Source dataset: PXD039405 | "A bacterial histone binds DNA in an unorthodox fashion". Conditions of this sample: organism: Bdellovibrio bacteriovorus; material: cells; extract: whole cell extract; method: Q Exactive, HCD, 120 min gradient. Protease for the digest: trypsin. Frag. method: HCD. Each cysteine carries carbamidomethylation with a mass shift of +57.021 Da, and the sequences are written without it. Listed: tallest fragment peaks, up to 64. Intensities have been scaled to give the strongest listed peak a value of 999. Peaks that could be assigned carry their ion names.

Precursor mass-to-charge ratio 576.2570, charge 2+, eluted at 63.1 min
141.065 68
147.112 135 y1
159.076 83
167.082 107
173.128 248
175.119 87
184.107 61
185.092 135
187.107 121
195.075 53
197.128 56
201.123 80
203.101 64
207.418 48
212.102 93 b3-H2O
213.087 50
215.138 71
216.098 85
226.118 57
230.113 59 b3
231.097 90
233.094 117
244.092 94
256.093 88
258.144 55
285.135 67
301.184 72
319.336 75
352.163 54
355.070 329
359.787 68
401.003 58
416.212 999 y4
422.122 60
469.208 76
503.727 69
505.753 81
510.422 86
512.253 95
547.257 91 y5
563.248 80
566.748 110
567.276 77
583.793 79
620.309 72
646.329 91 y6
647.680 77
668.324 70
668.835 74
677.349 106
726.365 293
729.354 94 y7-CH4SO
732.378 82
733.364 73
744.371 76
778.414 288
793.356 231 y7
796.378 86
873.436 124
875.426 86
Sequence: AGTEM[+15.9949]VMPGDK [70%] or AGTEMVM[+15.9949]PGDK [30%]
The fragments leave the site open.
Taxon: Bdellovibrio bacteriovorus